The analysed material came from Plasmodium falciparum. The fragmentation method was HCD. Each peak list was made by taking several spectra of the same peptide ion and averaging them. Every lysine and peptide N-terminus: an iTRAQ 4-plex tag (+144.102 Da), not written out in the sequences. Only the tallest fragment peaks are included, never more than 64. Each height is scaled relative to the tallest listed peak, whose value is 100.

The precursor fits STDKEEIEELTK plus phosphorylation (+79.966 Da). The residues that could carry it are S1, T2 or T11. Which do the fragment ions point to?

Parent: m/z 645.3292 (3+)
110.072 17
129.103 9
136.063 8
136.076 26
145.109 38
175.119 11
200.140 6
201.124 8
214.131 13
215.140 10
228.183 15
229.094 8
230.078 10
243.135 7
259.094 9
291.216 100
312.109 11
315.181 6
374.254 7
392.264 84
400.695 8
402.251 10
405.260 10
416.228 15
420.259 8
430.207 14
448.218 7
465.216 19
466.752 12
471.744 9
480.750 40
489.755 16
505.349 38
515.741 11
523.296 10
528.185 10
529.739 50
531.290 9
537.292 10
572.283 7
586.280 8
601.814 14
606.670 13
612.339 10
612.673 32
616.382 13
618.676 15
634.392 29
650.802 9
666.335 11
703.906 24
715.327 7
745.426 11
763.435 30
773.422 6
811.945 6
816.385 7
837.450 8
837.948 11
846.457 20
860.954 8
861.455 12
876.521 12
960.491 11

Supporting ion data: b1 at 312.109 and y11++ at 811.945. Fit: S1, not T2. The modification must be on S1, not on T11, to fit y2 at 392.264, y3 at 505.349 and b6++ at 529.739. The modified site is S1, giving S[+79.9663]TDKEEIEELTK.

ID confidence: 0.98
Annotated peaks: {"cleaved tag": 145.109, "internal-LT": 215.140, "internal-EI": 243.135, "internal-EE": 259.094, "y1": 291.216, "b1": 312.109, "b2-H3PO4": 315.181, "y2-H2O": 374.254, "y2": 392.264, "b4++": 400.695, "internal-KE": 402.251, "b5-H3PO4++": 416.228, "b3-H3PO4": 430.207, "b5++": 465.216, "b6-H3PO4++": 480.750, "y3": 505.349, "b3": 528.185, "b6++": 529.739, "internal-KEE": 531.290, "b7-H3PO4++": 537.292, "b7++": 586.280, "b8-H3PO4++": 601.814, "p-H3PO4+++": 612.673, "y4-H2O": 616.382, "y4": 634.392, "b8++": 650.802, "b9-H3PO4++": 666.335, "y9++": 703.906, "b9++": 715.327, "y5-H2O": 745.426, "y5": 763.435, "y11++": 811.945, "y6": 876.521, "b6-H3PO4": 960.491}